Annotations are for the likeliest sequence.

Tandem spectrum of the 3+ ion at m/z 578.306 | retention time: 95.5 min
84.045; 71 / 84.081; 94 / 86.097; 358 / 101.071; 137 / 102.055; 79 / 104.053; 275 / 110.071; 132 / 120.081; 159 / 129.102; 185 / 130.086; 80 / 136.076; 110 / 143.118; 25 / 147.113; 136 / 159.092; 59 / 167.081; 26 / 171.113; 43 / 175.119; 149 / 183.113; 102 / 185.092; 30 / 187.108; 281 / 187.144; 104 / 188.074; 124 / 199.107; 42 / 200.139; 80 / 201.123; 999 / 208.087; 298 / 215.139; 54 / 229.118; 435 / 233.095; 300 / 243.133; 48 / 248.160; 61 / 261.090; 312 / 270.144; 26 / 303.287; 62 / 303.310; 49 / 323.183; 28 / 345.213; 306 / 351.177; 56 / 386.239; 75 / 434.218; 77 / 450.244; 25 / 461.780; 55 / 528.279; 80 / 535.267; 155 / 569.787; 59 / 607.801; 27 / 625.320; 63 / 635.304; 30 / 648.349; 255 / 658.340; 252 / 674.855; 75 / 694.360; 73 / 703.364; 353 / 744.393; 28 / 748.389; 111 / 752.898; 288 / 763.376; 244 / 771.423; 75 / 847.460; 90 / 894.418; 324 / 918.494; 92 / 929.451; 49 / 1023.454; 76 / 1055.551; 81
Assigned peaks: 84.045 E-18 immonium | 84.081 K-17 immonium | 86.097 L/I immonium | 102.055 E immonium | 110.071 H immonium | 120.081 F immonium | 129.102 y1-18 | 130.086 y1-17 | 147.113 y1 | 167.081 int PS-18 | 171.113 int PT-28 | 185.092 int PS | 199.107 int PT | 201.123 a2 | 229.118 b2 | 248.160 y2 | 345.213 y3 | 351.177 int GVGH | 528.279 y9(2+) | 625.320 y11(2+) | 658.340 y6 | 674.855 y12(2+) | 694.360 y13-18(2+) | 703.364 y13(2+) | 752.898 y14(2+) | 771.423 y7 | 918.494 y8 | 1055.551 y9
Putative peptide: DLVGVGHHFLPSEPTK, very high, 99%
Calculated monoisotopic mass: 1731.8944 Da
Matched intensity: 52%
Cleavages seen: 11 of 15
Protein match: Polyhomeotic-like protein 2 (Phc2, Q9QWH1)
Protein's organism: Mus musculus
Residues whose order the peaks leave open: D1-L2, G6-H7, P11-E13
Probably co-isolated: MEMDLTMQR, charge 2, m/z 577.75; its peaks: 175.119 y1 | 261.090 b2 | 434.218 y3 | 535.267 y4 | 648.349 y5 | 763.376 y6 | 894.418 y7 | 1023.454 y8

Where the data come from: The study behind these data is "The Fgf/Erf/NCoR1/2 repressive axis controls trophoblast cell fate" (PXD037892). The sample material stems from Mus musculus. Anti-FLAG M2 co-immunoprecipitation from nuclear extracts of Tbl1x-3xFlag trophoblast stem cells; on-bead trypsin/LysC digestion; nano RSLC coupled to Orbitrap Fusion Lumos or Q Exactive HF. Peptides were generated by digestion with trypsin. The experiment used HCD for fragmentation.